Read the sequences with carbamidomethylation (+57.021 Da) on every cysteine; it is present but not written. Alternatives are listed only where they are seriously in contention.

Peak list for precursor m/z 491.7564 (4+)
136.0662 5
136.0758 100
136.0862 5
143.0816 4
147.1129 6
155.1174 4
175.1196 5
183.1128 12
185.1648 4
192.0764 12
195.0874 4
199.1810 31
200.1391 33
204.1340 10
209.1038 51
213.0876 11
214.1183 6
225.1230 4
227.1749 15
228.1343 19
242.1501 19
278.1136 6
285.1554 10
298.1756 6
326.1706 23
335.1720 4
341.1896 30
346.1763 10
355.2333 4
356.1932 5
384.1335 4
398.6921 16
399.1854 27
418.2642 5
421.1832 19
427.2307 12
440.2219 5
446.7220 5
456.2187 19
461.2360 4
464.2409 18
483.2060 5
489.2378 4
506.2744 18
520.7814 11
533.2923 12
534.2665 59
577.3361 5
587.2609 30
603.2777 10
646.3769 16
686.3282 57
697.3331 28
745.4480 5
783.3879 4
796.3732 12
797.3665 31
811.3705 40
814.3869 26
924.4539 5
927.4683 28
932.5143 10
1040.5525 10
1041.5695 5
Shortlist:
1. AHPDLYNILLQVMDHGK | 0.99
Modifications: none
Chemical formula: C88H138N24O25S
Monoisotopic mass: 1962.9986 Da
Bond coverage: 14 of 16
Neutral mass: 1962.996 Da
Stretches of unproven order: A1-H2, P3-D4
Fragment assignments:
136.0662 5 unknown
136.0758 100 imm Y
136.0862 5 unknown
143.0816 4 unknown
147.1129 6 y1
155.1174 4 unknown
175.1196 5 unknown
183.1128 12 unknown
185.1648 4 unknown
192.0764 12 unknown
195.0874 4 HG internal
199.1810 31 IL-CO internal
200.1391 33 NI-CO internal
204.1340 10 y2
209.1038 51 b2
213.0876 11 PD internal
214.1183 6 unknown
225.1230 4 unknown
227.1749 15 IL internal
228.1343 19 NI internal
242.1501 19 LQ internal
278.1136 6 YN internal
285.1554 10 unknown
298.1756 6 unknown
326.1706 23 PDL internal
335.1720 4 unknown
341.1896 30 y3
346.1763 10 unknown
355.2333 4 LLQ internal
356.1932 5 unknown
384.1335 4 MDH internal
398.6921 16 y7-H2O²⁺
399.1854 27 y7-NH3²⁺
418.2642 5 unknown
421.1832 19 b4
427.2307 12 unknown
440.2219 5 unknown
446.7220 5 unknown
456.2187 19 y4
461.2360 4 unknown
464.2409 18 y8²⁺
483.2060 5 unknown
489.2378 4 PDLY internal
506.2744 18 a5
520.7814 11 y9²⁺
533.2923 12 unknown
534.2665 59 b5
577.3361 5 unknown
587.2609 30 y5
603.2777 10 PDLYN internal
646.3769 16 unknown
686.3282 57 y6
697.3331 28 b6
745.4480 5 unknown
783.3879 4 unknown
796.3732 12 y7-H2O
797.3665 31 y7-NH3
811.3705 40 b7
814.3869 26 y7
924.4539 5 b8
927.4683 28 y8
932.5143 10 unknown
1040.5525 10 y9
1041.5695 5 unknown
Further peaks fit a co-eluting peptide: AAAAAAIDAVIDGITK (3+, m/z 490.94): 143.0816: b2, 214.1183: b3, 285.1554: b4, 356.1932: b5, 418.2642: y4, 427.2307: b6, 533.2923: y5, 646.3769: y6, 745.4480: y7

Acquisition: Sample source (organism): Methylocystis hydrogenophila. The sample: strain: SC2; material: cells. Peptides were produced with trypsin as the protease. The experiment used Q Exactive as its mass spectrometer.